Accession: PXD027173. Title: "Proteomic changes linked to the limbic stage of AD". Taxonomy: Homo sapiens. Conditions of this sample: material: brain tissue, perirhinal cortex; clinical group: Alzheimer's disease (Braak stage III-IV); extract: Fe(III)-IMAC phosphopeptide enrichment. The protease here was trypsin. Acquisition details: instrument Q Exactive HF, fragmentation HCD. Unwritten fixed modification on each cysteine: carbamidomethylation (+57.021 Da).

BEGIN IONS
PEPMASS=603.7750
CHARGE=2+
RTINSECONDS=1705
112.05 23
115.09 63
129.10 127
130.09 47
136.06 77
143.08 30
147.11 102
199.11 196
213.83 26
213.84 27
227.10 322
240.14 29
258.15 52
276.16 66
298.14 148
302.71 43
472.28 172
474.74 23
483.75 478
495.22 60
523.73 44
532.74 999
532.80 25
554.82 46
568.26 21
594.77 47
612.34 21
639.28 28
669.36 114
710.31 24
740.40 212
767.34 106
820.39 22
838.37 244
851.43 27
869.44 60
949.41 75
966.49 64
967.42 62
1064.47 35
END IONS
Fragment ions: 115.09 = a2, 129.10 = y1-H2O, 130.09 = y1-NH3, 143.08 = b2, 147.11 = y1, 199.11 = PE-CO internal, 227.10 = PE internal, 240.14 = b3, 258.15 = y2-H2O, 276.16 = y2, 298.14 = APE internal, 472.28 = y4, 483.75 = y10-H3PO4^2, 523.73 = y10-H2O^2, 532.74 = y10^2, 568.26 = y11^2, 594.77 = p-H2O^2, 612.34 = y6-H3PO4, 639.28 = y5, 669.36 = y7-H3PO4, 710.31 = y6, 740.40 = y8-H3PO4, 767.34 = y7, 838.37 = y8, 869.44 = y9-H3PO4, 949.41 = y9-H2O, 966.49 = y10-H3PO4, 967.42 = y9, 1064.47 = y10
Likeliest peptide: AAPEAGAS[+79.9663]PVEK (prob. 99%)
Modifications: phosphorylation on S8
Chemical formula: C48H80N13O21P
Theoretical neutral mass: 1205.5329 Da
Intensity explained: 91%
Cleavages seen: 10 of 11
Species: Homo sapiens
Peptide ends: one end was not made by the enzyme